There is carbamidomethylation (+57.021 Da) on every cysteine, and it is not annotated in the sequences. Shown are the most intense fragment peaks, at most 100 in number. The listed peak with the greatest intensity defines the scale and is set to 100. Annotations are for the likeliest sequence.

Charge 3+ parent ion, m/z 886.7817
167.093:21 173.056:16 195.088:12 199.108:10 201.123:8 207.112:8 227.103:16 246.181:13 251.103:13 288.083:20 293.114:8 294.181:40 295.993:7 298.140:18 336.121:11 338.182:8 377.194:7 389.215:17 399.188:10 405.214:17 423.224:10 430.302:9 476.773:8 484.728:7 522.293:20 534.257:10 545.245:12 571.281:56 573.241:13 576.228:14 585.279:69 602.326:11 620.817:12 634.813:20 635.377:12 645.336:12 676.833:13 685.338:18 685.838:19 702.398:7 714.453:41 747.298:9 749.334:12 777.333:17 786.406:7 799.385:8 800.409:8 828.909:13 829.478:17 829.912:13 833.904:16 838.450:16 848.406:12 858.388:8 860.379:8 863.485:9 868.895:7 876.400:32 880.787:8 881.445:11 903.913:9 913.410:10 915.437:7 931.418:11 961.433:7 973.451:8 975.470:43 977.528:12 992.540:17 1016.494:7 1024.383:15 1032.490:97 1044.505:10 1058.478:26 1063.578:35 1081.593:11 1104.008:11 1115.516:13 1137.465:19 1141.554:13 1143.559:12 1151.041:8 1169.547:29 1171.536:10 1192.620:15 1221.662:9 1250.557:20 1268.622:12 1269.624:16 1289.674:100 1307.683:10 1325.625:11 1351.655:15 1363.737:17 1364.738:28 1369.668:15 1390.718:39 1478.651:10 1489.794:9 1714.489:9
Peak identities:
ion	m/z
internal-HG-CO	167.093
internal-DG	173.056
internal-HG	195.088
internal-TP	199.108
internal-VT	201.123
a2	207.112
internal-PE	227.103
y2	246.181
internal-PEA	298.140
internal-YDG	336.121
internal-HVT	338.182
internal-TPEA	399.188
y4	430.302
a6	545.245
b6	573.241
internal-PEAYD	576.228
b12++	585.279
b13++	634.813
y13++	645.336
b14++	685.338
b14++ M+1	685.838
y8	714.453
a8	749.334
b8	777.333
y9	829.478
b17++	833.904
a9	848.406
b9-H2O	858.388
b9	876.400
precursor-H2O+++	880.787
b18++	915.437
b10	975.470
y10	992.540
b11	1032.490
b22++	1058.478
y11	1063.578
a12	1141.554
b12	1169.547
y12	1192.620
b13	1268.622
b13 M+1	1269.624
y13	1289.674
b14-H2O	1351.655
b14	1369.668
y14	1390.718
y15	1489.794
Proposed peptides: {"FSGGSHGFVVGHVTPEAYDGGGIALVK": "99%"}
Elemental formula: C121H180N32O36; Calculated mass: 2657.3238 Da; Mass error: -0.2 ppm; Cleavages seen: 16 of 26; From protein: Dihydroxy-acid dehydratase (ilvD, A5FFY6); Species: Flavobacterium johnsoniae; Neutral mass: 2657.323 Da; Order not fixed by the main ion series: F1-H6, G7-F8, A24-L25, V26-K27

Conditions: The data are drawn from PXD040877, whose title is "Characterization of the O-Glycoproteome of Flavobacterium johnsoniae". Organism(s): Flavobacterium johnsoniae UW101. Sample details: strain: UW101; extract: SDS-PAGE gel bands, trypsin digest. For digestion, trypsin was used. The measurements were made on Orbitrap Fusion Lumos.